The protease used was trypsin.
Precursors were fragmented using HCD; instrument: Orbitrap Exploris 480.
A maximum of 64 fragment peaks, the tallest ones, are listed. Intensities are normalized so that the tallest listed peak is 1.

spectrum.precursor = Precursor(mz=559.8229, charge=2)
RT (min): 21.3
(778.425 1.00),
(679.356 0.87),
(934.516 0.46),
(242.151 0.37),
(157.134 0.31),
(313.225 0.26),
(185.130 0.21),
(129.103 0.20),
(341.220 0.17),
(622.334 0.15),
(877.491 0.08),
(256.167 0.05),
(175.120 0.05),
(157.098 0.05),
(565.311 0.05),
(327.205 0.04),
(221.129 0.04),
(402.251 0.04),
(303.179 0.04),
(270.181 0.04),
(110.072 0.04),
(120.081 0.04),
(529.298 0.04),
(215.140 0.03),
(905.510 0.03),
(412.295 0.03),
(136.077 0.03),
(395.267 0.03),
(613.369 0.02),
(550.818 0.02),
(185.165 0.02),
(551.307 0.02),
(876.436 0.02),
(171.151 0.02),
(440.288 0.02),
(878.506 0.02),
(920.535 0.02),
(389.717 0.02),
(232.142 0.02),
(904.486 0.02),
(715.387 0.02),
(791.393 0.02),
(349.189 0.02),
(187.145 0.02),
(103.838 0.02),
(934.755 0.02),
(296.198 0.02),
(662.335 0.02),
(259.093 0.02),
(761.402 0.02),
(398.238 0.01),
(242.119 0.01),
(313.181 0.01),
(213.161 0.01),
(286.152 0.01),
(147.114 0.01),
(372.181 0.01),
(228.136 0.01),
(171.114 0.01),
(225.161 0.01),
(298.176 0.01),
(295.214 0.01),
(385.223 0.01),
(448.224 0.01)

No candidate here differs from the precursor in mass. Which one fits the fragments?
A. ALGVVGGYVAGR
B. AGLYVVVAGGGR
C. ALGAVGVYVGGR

A

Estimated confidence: 99%
Interpreted peaks: 175.12 y1, 232.14 y2, 303.18 y3, 402.25 y4, 565.31 y5, 622.33 y6, 679.36 y7, 778.43 y8, 389.72 y8^2, 877.49 y9, 934.52 y10, 185.13 b2, 242.15 b3, 341.22 b4, 440.29 b5, 286.15 y3-NH3, 385.22 y4-NH3, 662.34 y7-NH3, 761.40 y8-NH3, 157.13 a2, 313.23 a4, 412.30 a5, 550.82 parent-H2O^2, 551.31 parent-NH3^2, 129.10 internal-GV-CO, 157.10 internal-GV, 171.11 internal-LG, 228.14 internal-VAG, 256.17 internal-GVV, 270.18 internal-LGV, 136.08 imm Y